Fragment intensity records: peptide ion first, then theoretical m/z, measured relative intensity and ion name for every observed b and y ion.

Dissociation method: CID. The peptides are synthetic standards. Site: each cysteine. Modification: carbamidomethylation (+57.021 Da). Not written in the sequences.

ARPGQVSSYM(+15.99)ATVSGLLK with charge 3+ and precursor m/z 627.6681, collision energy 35
-----
187.144 (21) (y3++)
191.614 (8) (b4++)
228.146 (154) (b2)
259.171 (5) (y5++)
260.197 (101) (y2)
305.177 (116) (b6++)
325.198 (33) (b3)
348.693 (124) (b7++)
359.229 (50) (y7++)
373.281 (62) (y3)
382.220 (87) (b4)
392.209 (90) (b8++)
430.302 (368) (y4)
468.265 (332) (y9++)
473.741 (632) (b9++)
510.278 (278) (b5)
517.334 (734) (y5)
547.258 (917) (b10++)
549.797 (464) (y10++)
582.777 (820) (b11++)
593.313 (415) (y11++)
609.347 (914) (b6)
616.403 (940) (y6)
636.829 (52) (y12++)
682.835 (333) (b13++)
686.363 (178) (y13++)
696.379 (250) (b7)
717.451 (1000) (y7)
726.351 (441) (b14++)
754.862 (92) (b15++)
778.903 (53) (y15++)
783.411 (314) (b8)
788.488 (943) (y8)
867.946 (524) (b17++)
905.480 (12) (y17++)
935.523 (501) (y9)
946.474 (191) (b9)
1093.510 (51) (b10)
1098.586 (105) (y10)
1164.547 (37) (b11)
1185.618 (67) (y11)
1265.594 (3) (b12)
1272.650 (45) (y12)
1371.719 (3) (y13)
1508.716 (2) (b15)
-----

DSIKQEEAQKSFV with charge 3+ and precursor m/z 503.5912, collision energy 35
-----
203.066 (22) (b2)
265.155 (16) (y2)
286.656 (1) (b5++)
304.674 (13) (y5++)
316.150 (12) (b3)
340.192 (54) (y6++)
351.177 (10) (b6++)
352.187 (12) (y3)
404.714 (16) (y7++)
415.698 (106) (b7++)
451.217 (107) (b8++)
469.235 (8) (y8++)
480.282 (53) (y4)
515.246 (41) (b9++)
533.264 (8) (y9++)
572.304 (9) (b5)
579.293 (22) (b10++)
597.312 (140) (y10++)
608.340 (118) (y5)
622.810 (74) (b11++)
653.854 (181) (y11++)
679.377 (116) (y6)
696.344 (1000) (b12++)
697.370 (136) (y12++)
701.346 (19) (b6)
808.420 (11) (y7)
830.389 (46) (b7)
901.426 (9) (b8)
937.463 (1) (y8)
1029.485 (9) (b9)
1065.521 (1) (y9)
-----

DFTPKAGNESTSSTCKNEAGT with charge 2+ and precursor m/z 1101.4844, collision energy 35
-----
364.150 (18) (b3)
461.203 (1) (b4)
491.210 (22) (y5)
524.241 (1) (b10++)
589.298 (15) (b5)
618.281 (2) (b12++)
619.305 (51) (y6)
660.335 (84) (b6)
686.288 (5) (y13++)
712.320 (5) (b14++)
717.357 (22) (b7)
743.310 (5) (y14++)
779.335 (67) (y7)
792.336 (10) (b15++)
807.339 (22) (y16++)
856.383 (21) (b16++)
871.386 (33) (y17++)
880.383 (96) (y8)
913.405 (101) (b17++)
919.913 (1000) (y18++)
960.442 (94) (b9)
967.415 (85) (y9)
970.437 (186) (y19++)
977.926 (245) (b18++)
1013.445 (206) (b19++)
1041.955 (147) (b20++)
1043.971 (889) (y20++)
1047.474 (53) (b10)
1054.447 (113) (y10)
1148.522 (28) (b11)
1155.495 (64) (y11)
1235.554 (33) (b12)
1242.527 (179) (y12)
1322.586 (37) (b13)
1371.569 (50) (y13)
1423.634 (70) (b14)
1485.612 (40) (y14)
1542.634 (165) (y15)
1583.664 (53) (b15)
1613.671 (154) (y16)
1711.759 (80) (b16)
1741.766 (17) (y17)
1825.802 (4) (b17)
1838.818 (58) (y18)
1939.866 (2) (y19)
1954.845 (1) (b18)
-----

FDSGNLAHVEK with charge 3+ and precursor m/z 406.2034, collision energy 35
-----
147.113 (9) (y1)
188.116 (1) (y3++)
256.645 (8) (y4++)
263.103 (168) (b2)
276.155 (5) (y2)
292.164 (10) (y5++)
348.706 (9) (y6++)
350.135 (12) (b3)
375.224 (13) (y3)
405.727 (1) (y7++)
421.693 (3) (b8++)
434.238 (52) (y8++)
471.227 (2) (b9++)
477.754 (1000) (y9++)
512.283 (30) (y4)
521.199 (9) (b5)
535.267 (195) (y10++)
535.749 (168) (b10++)
583.320 (30) (y5)
634.283 (7) (b6)
696.404 (7) (y6)
705.320 (1) (b7)
810.447 (2) (y7)
842.379 (1) (b8)
867.468 (1) (y8)
941.448 (1) (b9)
-----

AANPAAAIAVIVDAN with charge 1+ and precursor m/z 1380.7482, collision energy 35
-----
496.251 (13) (b6)
567.289 (17) (b7)
680.373 (104) (b8)
701.383 (17) (y7)
751.410 (135) (b9)
814.467 (23) (y8)
850.478 (500) (b10)
885.504 (10) (y9)
956.541 (6) (y10)
963.562 (656) (b11)
1062.631 (545) (b12)
1124.631 (49) (y12)
1177.658 (318) (b13)
1238.674 (14) (y13)
1248.695 (1000) (b14)
-----